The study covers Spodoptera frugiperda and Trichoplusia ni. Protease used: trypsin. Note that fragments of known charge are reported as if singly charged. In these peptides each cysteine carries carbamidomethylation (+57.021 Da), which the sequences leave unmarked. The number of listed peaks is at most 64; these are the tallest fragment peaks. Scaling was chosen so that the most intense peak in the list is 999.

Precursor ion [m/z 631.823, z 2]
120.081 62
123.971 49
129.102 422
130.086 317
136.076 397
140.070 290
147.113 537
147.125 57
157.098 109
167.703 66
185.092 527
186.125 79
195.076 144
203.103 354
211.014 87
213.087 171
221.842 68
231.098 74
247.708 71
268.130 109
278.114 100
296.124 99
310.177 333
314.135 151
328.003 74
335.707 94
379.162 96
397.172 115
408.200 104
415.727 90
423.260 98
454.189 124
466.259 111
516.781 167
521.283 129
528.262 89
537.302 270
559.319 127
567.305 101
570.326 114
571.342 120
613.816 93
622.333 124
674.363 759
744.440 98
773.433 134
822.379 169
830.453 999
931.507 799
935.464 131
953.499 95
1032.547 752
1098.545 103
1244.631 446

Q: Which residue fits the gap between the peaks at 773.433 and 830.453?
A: A gap of 57.020 fits glycine (G), residue mass 57.021.

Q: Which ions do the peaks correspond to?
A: y1 at 147.113 | y2 at 310.177 | y3 at 423.260 | y4 at 537.302 | y5 at 674.363 | y6 at 773.433 | y7 at 830.453 | y7++ at 415.727 | y8 at 931.507 | y8++ at 466.259 | y9 at 1032.547 | y9++ at 516.781 | y10++ at 567.305 | b2 at 231.098 | y1-H2O at 129.102 | y1-NH3 at 130.086 | b2-H2O at 213.087 | b3-H2O at 314.135 | b8-H2O at 822.379 | b9-H2O at 935.464 | a2 at 203.103 | internal GV at 157.098 | internal GVHN at 408.200 | immonium Y at 136.076

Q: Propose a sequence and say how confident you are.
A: ETTTGVHNLYK, probability 99%

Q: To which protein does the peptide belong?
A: Adenosylhomocysteinase (LOC118273496, A0A2H1VCY7, Spodoptera frugiperda), residues 155 to 165 (other genes whose proteins hold it: 1).

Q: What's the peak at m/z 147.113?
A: m/z: 147.113 | Ion: y1 | Description: the last residue (K), charge 1+